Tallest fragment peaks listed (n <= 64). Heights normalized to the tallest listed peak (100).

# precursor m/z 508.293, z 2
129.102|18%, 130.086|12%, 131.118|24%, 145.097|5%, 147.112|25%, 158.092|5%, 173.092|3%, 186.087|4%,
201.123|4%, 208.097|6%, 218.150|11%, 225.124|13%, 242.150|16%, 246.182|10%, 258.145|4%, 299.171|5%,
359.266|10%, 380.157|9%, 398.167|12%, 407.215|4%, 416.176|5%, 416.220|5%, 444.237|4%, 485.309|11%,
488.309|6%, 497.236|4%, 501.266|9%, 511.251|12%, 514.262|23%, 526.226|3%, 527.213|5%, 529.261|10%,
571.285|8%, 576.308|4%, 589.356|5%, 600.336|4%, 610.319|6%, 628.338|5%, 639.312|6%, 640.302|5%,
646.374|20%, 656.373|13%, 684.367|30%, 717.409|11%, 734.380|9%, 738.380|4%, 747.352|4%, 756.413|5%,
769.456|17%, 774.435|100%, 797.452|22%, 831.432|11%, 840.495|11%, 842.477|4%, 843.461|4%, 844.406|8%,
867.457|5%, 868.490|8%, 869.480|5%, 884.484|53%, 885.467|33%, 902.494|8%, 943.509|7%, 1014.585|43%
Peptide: IQGAGTEIVK
Confidence in the match: 99%
Other candidates: none
Chemical formula: C44H78N12O15 | Cleavages seen: 9 of 9 | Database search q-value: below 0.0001 | Source protein: Malate dehydrogenase (g.33268, A0A1B6EU66) | Protein positions: 115-124 | Order not fixed by the main ion series: none
Labelled peaks:
- y1-H2O, 129.102
- y1-NH3, 130.086
- y1, 147.112
- internal QG-CO, 158.092
- internal QG, 186.087
- b2-NH3, 225.124
- b2, 242.150
- y2, 246.182
- b3, 299.171
- y3, 359.266
- y4, 488.309
- b6-NH3, 511.251
- y5, 589.356
- b7-H2O, 639.312
- y6, 646.374
- y7, 717.409
- y8, 774.435
- b9, 869.480
- y9-H2O, 884.484
- y9-NH3, 885.467
- y9, 902.494

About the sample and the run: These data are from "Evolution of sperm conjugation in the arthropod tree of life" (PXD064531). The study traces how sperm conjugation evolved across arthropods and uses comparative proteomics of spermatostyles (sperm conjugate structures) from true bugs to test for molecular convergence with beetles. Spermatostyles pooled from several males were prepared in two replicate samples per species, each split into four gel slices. Experimental condition: organism: Cuerna striata; material: spermatostyles (pooled from several males); extract: SDS-PAGE gel slice, in-gel tryptic digest; fraction: gel slice 3. The protease used was trypsin. The instrument was Orbitrap Fusion Lumos.